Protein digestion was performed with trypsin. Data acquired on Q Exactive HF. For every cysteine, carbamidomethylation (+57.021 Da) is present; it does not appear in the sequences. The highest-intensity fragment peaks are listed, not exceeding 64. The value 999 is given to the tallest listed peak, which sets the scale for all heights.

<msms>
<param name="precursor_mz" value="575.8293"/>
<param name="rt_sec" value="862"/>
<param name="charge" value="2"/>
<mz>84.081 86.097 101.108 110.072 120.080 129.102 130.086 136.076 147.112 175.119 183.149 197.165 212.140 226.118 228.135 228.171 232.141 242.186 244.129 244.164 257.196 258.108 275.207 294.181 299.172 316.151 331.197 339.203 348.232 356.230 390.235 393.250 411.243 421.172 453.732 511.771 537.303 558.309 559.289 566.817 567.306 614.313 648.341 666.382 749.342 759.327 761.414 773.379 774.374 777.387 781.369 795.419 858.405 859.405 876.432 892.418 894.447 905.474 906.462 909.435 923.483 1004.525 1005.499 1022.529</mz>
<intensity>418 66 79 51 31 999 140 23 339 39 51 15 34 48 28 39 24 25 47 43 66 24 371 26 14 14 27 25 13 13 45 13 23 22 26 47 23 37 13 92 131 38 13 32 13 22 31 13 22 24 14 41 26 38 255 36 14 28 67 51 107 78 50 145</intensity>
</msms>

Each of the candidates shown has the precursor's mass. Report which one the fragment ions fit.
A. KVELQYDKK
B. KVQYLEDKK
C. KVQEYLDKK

Answer: C
How many b and y ions does each candidate match? 9 for A, 11 for B and 13 for C.

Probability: 99%
Labelled peaks: 84.081 is imm K-NH3, 86.097 is imm L/I, 101.108 is a1, 129.102 is y1-H2O, 130.086 is y1-NH3, 136.076 is imm Y, 147.112 is y1, 228.135 is int. VQ, 228.171 is b2, 244.129 is int. DK, 257.196 is y2-H2O, 258.108 is int. QE, 275.207 is y2, 339.203 is b3-NH3, 356.230 is b3, 390.235 is y3, 421.172 is int. QEY, 453.732 is y7-NH3++, 511.771 is y8++, 566.817 is precursor-H2O++, 567.306 is precursor-NH3++, 648.341 is b5, 666.382 is y5, 761.414 is b6, 795.419 is y6, 859.405 is b7-NH3, 876.432 is b7, 905.474 is y7-H2O, 906.462 is y7-NH3, 923.483 is y7, 1004.525 is b8
Another precursor seems to contribute: KLQEDFDKK [z=2] - 242.186 is b2, 537.303 is y4, 614.313 is b5, 781.369 is y6, 909.435 is y7